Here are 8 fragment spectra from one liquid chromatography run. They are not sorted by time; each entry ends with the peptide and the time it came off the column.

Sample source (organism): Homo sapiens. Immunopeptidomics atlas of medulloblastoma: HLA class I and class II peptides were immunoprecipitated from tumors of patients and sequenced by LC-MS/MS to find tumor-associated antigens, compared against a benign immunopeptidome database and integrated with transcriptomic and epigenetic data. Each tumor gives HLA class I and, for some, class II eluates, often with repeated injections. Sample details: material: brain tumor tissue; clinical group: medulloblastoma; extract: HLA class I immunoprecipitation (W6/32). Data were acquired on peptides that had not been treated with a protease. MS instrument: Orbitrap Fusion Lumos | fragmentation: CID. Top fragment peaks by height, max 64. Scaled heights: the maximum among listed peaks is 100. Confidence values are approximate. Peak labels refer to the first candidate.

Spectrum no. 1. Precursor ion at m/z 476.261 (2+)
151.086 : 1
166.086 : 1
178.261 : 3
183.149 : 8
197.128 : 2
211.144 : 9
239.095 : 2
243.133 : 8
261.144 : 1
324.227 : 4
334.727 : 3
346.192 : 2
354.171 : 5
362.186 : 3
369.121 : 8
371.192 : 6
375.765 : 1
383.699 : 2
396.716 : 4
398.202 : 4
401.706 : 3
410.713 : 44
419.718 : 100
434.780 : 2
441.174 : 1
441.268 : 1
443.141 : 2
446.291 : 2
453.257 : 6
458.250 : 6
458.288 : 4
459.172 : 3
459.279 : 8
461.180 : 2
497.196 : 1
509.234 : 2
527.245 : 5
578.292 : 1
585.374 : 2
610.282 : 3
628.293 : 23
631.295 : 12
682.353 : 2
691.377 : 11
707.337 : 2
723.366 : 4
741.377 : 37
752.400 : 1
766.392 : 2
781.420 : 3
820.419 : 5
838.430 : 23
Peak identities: 183.149 = a2; 211.144 = b2; 243.133 = y2-H2O; 261.144 = y2; 324.227 = b3; 346.192 = b6(2+); 362.186 = y6-H2O(2+); 371.192 = y6(2+); 398.202 = y3; 401.706 = b7-H2O(2+); 410.713 = b7(2+); 419.718 = y7(2+); 497.196 = int(TEHE); 509.234 = y4-H2O; 527.245 = y4; 578.292 = int(PLTEH); 610.282 = y5-H2O; 628.293 = y5; 691.377 = b6; 707.337 = int(PLTEHE); 723.366 = y6-H2O; 741.377 = y6; 820.419 = b7; 838.430 = y7
Candidate peptides: {"LPLTEHEL": "99%"}
Retention time: 50.9 min

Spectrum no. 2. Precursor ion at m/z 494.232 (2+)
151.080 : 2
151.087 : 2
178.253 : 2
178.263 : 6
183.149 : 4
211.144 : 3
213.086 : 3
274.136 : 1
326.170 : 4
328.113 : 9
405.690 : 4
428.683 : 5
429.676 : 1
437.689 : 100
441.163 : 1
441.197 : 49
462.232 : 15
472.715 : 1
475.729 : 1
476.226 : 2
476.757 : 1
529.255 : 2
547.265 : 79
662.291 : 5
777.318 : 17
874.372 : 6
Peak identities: 183.149 = a2; 211.144 = b2; 213.086 = int(PD); 274.136 = y4(2+); 326.170 = b3; 328.113 = int(PDD); 405.690 = y7-CH4SO(2+); 428.683 = y7-H2O(2+); 437.689 = y7(2+); 441.197 = b4; 462.232 = prec-CH4SO(2+); 529.255 = y4-H2O; 547.265 = y4; 662.291 = y5; 777.318 = y6; 874.372 = y7
Candidate peptides: {"LPDDPRQM[+15.9949]": "99%"}
Retention time: 30.2 min

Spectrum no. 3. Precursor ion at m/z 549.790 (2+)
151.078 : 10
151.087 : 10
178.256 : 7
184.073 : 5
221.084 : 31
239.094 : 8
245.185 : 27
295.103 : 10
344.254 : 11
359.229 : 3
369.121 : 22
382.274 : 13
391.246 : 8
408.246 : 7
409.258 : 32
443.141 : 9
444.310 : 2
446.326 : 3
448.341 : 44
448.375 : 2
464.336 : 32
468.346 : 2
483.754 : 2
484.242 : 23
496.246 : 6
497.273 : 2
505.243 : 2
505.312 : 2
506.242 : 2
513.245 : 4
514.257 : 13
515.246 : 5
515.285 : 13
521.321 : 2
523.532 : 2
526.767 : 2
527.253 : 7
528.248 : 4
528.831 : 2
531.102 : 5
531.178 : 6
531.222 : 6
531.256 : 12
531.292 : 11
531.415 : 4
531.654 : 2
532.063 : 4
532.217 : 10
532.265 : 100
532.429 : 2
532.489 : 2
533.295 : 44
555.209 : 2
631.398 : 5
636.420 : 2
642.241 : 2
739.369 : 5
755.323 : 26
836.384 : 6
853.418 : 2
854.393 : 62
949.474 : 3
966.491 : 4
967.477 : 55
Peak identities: 245.185 = y2; 344.254 = y3; 555.209 = b4; 642.241 = b5; 755.323 = b6; 836.384 = b7-H2O; 854.393 = b7; 949.474 = b8-H2O; 967.477 = b8
Candidate peptides: {"YFDESLVLL": "99%"}
Retention time: 93.2 min

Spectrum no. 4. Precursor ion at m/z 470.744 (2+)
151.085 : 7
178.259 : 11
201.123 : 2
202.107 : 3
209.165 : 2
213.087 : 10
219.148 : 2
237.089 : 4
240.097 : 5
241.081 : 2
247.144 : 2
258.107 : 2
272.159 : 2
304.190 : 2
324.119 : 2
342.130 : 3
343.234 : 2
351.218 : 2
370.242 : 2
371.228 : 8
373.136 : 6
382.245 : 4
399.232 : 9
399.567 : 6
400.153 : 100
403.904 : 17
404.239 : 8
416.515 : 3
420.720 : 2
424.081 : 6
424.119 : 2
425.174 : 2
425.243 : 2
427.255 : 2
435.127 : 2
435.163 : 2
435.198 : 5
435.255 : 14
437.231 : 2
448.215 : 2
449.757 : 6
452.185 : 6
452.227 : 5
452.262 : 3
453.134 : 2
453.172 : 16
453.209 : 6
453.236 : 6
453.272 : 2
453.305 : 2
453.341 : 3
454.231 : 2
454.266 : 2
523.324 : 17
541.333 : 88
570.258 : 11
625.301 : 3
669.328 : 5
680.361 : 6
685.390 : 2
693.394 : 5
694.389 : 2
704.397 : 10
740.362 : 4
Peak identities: 201.123 = b2; 237.089 = y2; 272.159 = b3; 343.234 = a4; 371.228 = b4; 400.153 = y3; 523.324 = b6-H2O; 541.333 = b6; 570.258 = y5; 669.328 = y6; 704.397 = b7; 740.362 = y7
Candidate peptides: {"TVAVGLYAM[+15.9949]": "99%"}
Retention time: 57.5 min

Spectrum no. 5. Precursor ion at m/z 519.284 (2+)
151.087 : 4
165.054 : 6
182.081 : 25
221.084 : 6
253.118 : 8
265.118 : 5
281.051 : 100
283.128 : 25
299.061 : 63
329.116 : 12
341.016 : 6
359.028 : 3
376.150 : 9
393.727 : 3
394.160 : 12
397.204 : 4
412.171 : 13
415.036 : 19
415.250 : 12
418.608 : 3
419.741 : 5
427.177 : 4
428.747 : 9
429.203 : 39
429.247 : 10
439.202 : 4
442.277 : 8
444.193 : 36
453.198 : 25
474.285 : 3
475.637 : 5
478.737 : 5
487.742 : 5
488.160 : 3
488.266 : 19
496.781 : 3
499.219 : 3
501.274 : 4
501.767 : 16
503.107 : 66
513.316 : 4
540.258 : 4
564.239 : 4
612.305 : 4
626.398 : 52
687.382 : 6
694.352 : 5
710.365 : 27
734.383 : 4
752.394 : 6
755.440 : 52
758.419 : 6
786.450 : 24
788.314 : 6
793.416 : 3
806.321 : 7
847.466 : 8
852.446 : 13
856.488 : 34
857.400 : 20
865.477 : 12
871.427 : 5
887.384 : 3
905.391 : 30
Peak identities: 182.081 = y1; 265.118 = y2-H2O; 283.128 = y2; 394.160 = y3-H2O; 412.171 = y3; 419.741 = b8-H2O(2+); 428.747 = b8(2+); 429.247 = b8(2+) 13C; 442.277 = b4; 513.316 = b5; 626.398 = b6; 734.383 = y6-H2O; 752.394 = y6; 755.440 = b7; 847.466 = y7-H2O; 856.488 = b8; 865.477 = y7
Candidate peptides: {"TAIRALETY": "99%"}
Retention time: 49.5 min

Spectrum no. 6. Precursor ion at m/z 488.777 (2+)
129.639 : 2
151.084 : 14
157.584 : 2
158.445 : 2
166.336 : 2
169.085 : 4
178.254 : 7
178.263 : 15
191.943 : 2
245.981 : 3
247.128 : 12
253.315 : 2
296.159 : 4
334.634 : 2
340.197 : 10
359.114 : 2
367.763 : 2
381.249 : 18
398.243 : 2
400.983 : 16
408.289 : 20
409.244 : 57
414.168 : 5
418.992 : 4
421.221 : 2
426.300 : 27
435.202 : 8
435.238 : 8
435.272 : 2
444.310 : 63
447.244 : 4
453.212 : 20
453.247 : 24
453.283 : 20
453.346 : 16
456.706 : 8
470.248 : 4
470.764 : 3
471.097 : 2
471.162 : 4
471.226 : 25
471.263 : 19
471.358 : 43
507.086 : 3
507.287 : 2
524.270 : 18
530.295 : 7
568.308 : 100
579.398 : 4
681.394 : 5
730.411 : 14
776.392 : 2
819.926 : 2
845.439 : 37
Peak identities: 296.159 = b3; 340.197 = y3; 381.249 = a4; 409.244 = b4; 435.272 = y4-H2O; 453.283 = y4; 524.270 = b5; 568.308 = y5; 681.394 = y6
Candidate peptides: {"[-17.0265]-QALLDLHAL": "99%"}
Probable second peptide in the scan: FPALTSLDL (2+), giving 247.128 = y2; 447.244 = y4; 530.295 = b5; 730.411 = b7; 845.439 = b8
Retention time: 89.4 min

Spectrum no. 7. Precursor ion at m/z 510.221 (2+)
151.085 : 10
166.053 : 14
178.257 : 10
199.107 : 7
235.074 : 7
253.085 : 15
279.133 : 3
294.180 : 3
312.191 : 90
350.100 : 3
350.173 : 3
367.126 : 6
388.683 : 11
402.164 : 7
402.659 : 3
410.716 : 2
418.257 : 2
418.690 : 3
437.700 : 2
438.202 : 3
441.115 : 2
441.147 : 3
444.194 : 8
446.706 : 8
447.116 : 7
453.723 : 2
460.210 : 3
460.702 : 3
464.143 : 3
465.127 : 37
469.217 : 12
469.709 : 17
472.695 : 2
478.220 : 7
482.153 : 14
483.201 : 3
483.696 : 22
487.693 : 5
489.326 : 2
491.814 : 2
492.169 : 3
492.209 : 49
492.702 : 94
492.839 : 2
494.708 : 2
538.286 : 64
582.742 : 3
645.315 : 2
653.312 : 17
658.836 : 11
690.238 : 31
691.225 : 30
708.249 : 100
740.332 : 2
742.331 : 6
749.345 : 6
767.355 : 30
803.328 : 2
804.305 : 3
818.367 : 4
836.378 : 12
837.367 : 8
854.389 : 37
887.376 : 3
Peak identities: 166.053 = y1; 199.107 = b2; 235.074 = y2-H2O; 253.085 = y2; 294.180 = b3-H2O; 312.191 = b3; 350.100 = y3-NH3; 367.126 = y3; 464.143 = y4-H2O; 465.127 = y4-NH3; 478.220 = prec-CH4SO(2+); 482.153 = y4; 538.286 = b5; 653.312 = b6; 690.238 = y6-H2O; 691.225 = y6-NH3; 708.249 = y6; 749.345 = b7-H2O; 767.355 = b7; 803.328 = y7-H2O; 804.305 = y7-NH3; 836.378 = b8-H2O; 837.367 = b8-NH3; 854.389 = b8
Candidate peptides: {"TPLPEDNSM[+15.9949]": "99%"}
Retention time: 35.6 min

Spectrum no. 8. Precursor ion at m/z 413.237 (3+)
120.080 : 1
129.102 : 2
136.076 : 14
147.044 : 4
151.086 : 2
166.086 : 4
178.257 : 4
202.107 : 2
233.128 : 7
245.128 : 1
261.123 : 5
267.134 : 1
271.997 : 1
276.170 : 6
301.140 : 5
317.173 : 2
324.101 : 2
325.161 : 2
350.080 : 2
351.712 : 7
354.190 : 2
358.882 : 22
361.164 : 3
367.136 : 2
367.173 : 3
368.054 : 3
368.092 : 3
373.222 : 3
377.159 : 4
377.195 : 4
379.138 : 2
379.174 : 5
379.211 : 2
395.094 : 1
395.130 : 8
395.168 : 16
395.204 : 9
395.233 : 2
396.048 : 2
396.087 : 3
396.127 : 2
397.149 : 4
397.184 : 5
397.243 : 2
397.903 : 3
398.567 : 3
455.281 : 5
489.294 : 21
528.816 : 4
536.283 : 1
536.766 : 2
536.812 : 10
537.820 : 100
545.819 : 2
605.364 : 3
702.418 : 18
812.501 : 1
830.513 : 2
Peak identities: 120.080 = immonium F; 136.076 = immonium Y; 166.086 = y1; 233.128 = a2; 245.128 = int(PF); 261.123 = b2; 267.134 = y2; 276.170 = int(FK); 317.173 = b5(2+); 351.712 = y6(2+); 358.882 = y9(3+); 373.222 = int(PFK); 489.294 = y8(2+); 528.816 = y9-H2O(2+); 536.283 = b4; 536.812 = b9(2+); 537.820 = y9(2+); 605.364 = y5; 702.418 = y6; 812.501 = y7-H2O; 830.513 = y7
Candidate peptides: {"YPFKPPKITF": "99%"}
Retention time: 66.0 min